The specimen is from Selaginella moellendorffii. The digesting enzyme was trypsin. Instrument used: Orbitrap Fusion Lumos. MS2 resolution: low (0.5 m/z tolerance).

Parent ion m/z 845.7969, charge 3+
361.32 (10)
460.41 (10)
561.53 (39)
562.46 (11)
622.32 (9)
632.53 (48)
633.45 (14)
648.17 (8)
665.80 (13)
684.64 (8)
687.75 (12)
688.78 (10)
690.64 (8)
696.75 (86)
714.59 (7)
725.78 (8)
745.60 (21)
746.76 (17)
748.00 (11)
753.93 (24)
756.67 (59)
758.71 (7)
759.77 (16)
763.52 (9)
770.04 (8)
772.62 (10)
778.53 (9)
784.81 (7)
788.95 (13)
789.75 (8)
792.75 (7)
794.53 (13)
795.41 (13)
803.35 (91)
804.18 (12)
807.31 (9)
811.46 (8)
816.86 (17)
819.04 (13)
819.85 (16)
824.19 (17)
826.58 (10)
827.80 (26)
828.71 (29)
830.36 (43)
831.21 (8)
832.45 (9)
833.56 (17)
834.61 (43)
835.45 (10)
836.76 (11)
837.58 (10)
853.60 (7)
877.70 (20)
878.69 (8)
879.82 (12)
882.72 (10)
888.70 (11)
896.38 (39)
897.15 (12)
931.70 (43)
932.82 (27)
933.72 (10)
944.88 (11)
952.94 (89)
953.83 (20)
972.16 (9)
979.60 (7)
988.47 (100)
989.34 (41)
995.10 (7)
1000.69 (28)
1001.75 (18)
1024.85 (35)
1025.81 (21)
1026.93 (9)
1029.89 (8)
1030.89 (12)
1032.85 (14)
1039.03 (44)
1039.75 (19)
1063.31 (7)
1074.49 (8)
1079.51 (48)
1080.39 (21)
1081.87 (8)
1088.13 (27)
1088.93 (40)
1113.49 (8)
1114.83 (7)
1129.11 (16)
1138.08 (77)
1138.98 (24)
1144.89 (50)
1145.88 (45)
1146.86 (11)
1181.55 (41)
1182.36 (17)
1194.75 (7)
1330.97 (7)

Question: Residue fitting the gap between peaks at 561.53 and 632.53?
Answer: The distance between the peaks is 71.00, which fits the residue mass of alanine (A), 71.04.

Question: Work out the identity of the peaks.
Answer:
361.32 y3 +VSR
460.41 y4 +V
561.53 y5 +T
632.53 y6 +A
745.60 y7 +L
931.70 y9 +DA
1030.89 y10 +V
1144.89 y12 +GG
756.67 y16²⁺
830.36 y17²⁺ +F
879.82 y18²⁺ +V
778.53 b7
877.70 b8 +V
1024.85 b9 +F
696.75 b13²⁺
803.35 b16²⁺ +GGV
896.38 b18²⁺ +DA
952.94 b19²⁺ +L
988.47 b20²⁺ +A
1039.03 b21²⁺ +T
1138.08 b23²⁺ +VV
1181.55 b24²⁺ +S
1029.89 b21-H2O²⁺
562.46 y5 M+1
633.45 y6 M+1
878.69 b8 M+1
932.82 y9 M+1
1025.81 b9 M+1
1145.88 y12 M+1

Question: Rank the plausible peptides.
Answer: HPGIPYIVFPGNVGGVDALATVVSR
Est. probability: 99%